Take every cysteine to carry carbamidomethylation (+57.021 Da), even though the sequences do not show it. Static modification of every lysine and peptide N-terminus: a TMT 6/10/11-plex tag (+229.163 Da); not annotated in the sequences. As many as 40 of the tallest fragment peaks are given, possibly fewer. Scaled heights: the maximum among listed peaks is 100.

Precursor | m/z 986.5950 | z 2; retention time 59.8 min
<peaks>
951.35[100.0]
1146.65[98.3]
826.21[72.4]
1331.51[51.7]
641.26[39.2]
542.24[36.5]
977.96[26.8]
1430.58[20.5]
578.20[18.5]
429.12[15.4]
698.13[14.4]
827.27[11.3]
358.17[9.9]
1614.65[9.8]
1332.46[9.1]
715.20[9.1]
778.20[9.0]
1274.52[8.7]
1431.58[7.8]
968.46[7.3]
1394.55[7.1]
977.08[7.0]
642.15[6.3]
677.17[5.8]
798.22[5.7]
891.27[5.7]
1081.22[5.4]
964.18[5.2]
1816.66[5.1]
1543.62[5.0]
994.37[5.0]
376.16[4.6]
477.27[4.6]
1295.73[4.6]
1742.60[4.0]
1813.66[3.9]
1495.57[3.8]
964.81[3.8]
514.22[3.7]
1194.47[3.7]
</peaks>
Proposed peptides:
- QALVGQPASLTVTTK - high
Mass error: -0.8 ppm
Share of listed intensity explained: 75%
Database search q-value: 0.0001
Organism: Mus musculus
Precursor neutral mass: 1971.175 Da
Order not shown by the fragments: P7-A8
Fragment matches: b1 at 358.17 | y1 at 376.16 | b2 at 429.12 | y2 at 477.27 | a3 at 514.22 | b3 at 542.24 | y3 at 578.20 | b4 at 641.26 | b4+i at 642.15 | y4 at 677.17 | b5 at 698.13 | y5 at 778.20 | a6 at 798.22 | b6 at 826.21 | b6+i at 827.27 | y6 at 891.27 | b8 at 994.37 | b9 at 1081.22 | y9 at 1146.65 | b10 at 1194.47 | y10 at 1274.52 | b11 at 1295.73 | y11 at 1331.51 | y11+i at 1332.46 | b12 at 1394.55 | y12 at 1430.58 | y12+i at 1431.58 | b13 at 1495.57 | y13 at 1543.62 | y14 at 1614.65

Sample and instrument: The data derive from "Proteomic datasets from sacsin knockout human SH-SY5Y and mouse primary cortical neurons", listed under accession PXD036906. The sample was taken from Mus musculus. Cleavage enzyme: trypsin. These are CID spectra. Fragment tolerance: 0.5 m/z.